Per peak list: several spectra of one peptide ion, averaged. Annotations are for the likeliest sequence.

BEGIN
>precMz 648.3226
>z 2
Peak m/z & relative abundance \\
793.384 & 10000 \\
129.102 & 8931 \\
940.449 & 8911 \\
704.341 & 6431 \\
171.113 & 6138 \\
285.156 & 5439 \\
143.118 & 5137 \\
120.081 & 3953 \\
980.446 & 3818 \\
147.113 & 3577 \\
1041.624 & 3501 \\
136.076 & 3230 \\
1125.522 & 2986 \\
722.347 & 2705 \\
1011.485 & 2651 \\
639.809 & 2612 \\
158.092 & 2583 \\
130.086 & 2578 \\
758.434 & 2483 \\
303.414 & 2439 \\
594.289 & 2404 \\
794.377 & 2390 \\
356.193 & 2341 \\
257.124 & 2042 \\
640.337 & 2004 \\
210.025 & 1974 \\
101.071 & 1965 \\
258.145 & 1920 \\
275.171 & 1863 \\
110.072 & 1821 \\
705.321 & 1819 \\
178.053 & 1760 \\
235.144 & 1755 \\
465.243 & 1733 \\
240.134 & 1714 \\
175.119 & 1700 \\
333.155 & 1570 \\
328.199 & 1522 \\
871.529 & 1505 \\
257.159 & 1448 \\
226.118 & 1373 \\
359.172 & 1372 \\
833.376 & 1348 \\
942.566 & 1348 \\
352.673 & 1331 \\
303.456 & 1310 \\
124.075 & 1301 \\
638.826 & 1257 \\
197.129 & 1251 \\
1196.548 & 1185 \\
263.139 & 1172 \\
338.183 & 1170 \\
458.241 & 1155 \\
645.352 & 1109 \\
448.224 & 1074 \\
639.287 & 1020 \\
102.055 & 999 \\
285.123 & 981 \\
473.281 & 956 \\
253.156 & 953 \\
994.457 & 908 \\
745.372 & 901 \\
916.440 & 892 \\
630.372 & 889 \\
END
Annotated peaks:
- y1 +K, 147.113
- y2 +Q, 275.171
- y3 +W(kyn), 465.243
- y4 +E, 594.289
- y5 +Q, 722.347
- y6 +A, 793.384
- y7 +F, 940.449
- y8 +A, 1011.485
- y9 +N, 1125.522
- b2 +VA, 171.113
- b3 +N, 285.156
- b4 +A, 356.193
- y1-H2O, 129.102
- y1-NH3, 130.086
- y2-NH3, 258.145
- y3-NH3, 448.224
- y5-H2O, 704.341
- y5-NH3, 705.321
- y5-H2O^2, 352.673
- y8-NH3, 994.457
- b4-H2O, 338.183
- a2, 143.118
- a3, 257.159
- a4, 328.199
- p-NH3^2, 639.809
- ANA internal, 257.124
- NAF internal, 333.155
- immonium Q, 101.071
- immonium E, 102.055
- immonium F, 120.081
- y6 13C, 794.377
ID: VANAFAQEW(kyn)QK, probability 99%
PTMs: oxidation to kynurenine on W9
Theoretical neutral mass: 1294.6306 Da
Cleavages seen: 9 of 10
Protein match: Penicillin-binding protein activator LpoA (lpoA, P45464)
Species: Escherichia coli
Order taken from the database: V1-A2

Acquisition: Sample from Escherichia coli. The technique used to fragment the peptides was HCD.